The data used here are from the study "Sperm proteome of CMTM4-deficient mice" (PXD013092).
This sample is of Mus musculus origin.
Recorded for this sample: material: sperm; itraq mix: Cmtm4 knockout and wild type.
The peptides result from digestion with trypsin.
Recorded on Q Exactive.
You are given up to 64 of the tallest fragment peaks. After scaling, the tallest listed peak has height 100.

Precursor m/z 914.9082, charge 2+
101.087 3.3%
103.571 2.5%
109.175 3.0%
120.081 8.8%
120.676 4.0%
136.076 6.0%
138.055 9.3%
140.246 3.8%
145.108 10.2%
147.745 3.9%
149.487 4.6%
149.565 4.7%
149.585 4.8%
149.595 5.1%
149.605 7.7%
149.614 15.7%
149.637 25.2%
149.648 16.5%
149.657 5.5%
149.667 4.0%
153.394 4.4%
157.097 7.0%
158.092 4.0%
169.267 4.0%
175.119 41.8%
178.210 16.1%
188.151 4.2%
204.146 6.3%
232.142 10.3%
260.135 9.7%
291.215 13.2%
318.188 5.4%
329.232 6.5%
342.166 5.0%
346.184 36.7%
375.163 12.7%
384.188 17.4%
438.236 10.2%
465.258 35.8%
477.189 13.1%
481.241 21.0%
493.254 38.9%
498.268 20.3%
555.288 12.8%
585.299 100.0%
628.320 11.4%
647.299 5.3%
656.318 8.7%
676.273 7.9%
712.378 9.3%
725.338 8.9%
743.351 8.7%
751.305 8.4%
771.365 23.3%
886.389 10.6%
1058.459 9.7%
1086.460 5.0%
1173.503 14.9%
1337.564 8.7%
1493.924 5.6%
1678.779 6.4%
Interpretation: (itraq4)-SGGFYSAEDADSPPER (prob. 0.99)
Error: -0.8 ppm
Bonds covered: 10 of 15
Species: Mus musculus
Neutral mass: 1827.802 Da
Residues the ladder does not order: A7-E8, A10-D11, P13-E15
Ions assigned: 120.081 imm(F); 136.076 imm(Y); 145.108 cleaved tag; 158.092 y1-NH3; 175.119 y1; 204.146 a1; 232.142 b1; 318.188 a3; 346.184 b3; 384.188 y3-NH3; 465.258 a4; 481.241 y4-NH3; 493.254 b4; 498.268 y4; 585.299 y5; 628.320 a5; 656.318 b5; 725.338 b6-H2O; 743.351 b6; 771.365 y7; 886.389 y8; 1058.459 b9; 1173.503 y11